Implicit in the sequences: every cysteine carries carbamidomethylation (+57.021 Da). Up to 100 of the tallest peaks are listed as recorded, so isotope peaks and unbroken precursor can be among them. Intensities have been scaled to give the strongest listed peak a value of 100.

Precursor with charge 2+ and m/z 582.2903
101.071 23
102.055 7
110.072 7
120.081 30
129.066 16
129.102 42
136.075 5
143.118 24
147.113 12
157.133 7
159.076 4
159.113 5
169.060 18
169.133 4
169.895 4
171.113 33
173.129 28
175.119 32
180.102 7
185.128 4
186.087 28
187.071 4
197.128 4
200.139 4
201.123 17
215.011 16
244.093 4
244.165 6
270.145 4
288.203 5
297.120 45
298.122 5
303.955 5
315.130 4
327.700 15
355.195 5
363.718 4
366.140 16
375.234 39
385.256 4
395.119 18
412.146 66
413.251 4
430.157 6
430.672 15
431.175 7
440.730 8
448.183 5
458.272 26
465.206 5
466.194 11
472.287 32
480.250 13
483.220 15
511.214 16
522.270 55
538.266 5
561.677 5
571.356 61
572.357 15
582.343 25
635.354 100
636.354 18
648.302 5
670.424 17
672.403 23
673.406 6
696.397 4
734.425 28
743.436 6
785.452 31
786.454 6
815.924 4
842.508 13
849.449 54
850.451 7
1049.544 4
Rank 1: EGQDVIM[Oxidation]SIR
Confidence: very strong, 99%
Elemental formula: C47H82N14O18S
Monoisotopic mass: 1162.5652 Da
Mass error: +0.7 ppm
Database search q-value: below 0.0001
From protein: Striated muscle-specific serine/threonine-protein kinase (Speg, Q62407)
Residues: 887-896
Measured neutral mass: 1162.566 Da
Order not shown by the fragments: E1-G2
Matched peaks: 175.119 = y1 | 288.203 = y2 | 375.234 = y3 | 522.270 = y4 | 635.354 = y5 | 734.425 = y6 | 849.449 = y7 | 187.071 = b2 | 315.130 = b3 | 430.157 = b4 | 458.272 = y4-CH4SO | 571.356 = y5-CH4SO | 670.424 = y6-CH4SO | 785.452 = y7-CH4SO | 480.250 = y8-H2O²⁺ | 169.060 = b2-H2O | 297.120 = b3-H2O | 412.146 = b4-H2O | 511.214 = b5-H2O | 102.055 = a1 | 159.076 = a2 | 173.129 = internal SI-CO | 186.087 = internal GQ | 201.123 = internal SI | 244.093 = internal QD | 101.071 = immonium Q | 298.122 = b3-H2O 13C | 572.357 = y5-CH4SO 13C | 636.354 = y5 13C | 786.454 = y7-CH4SO 13C | 850.451 = y7 13C

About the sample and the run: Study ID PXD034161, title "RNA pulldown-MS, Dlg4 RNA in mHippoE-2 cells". In terms of species, the sample is from Mus musculus. The study seeks RNA-binding proteins that prefer m6A-modified RNA, using a biotinylated RNA bait from a known m6A site in the Dlg4 (PSD-95) mRNA 3'-UTR. Lysates of a mouse hippocampal cell line were pulled down with m6A-RNA, unmodified A-RNA or no RNA, and the eluates were compared by proteomics. Sample details: strain: mHippoE-2; material: hippocampal cell line lysate; extract: RNA pulldown, streptavidin-agarose, biotin elution. The protease here was trypsin. Source instrument: Q Exactive HF.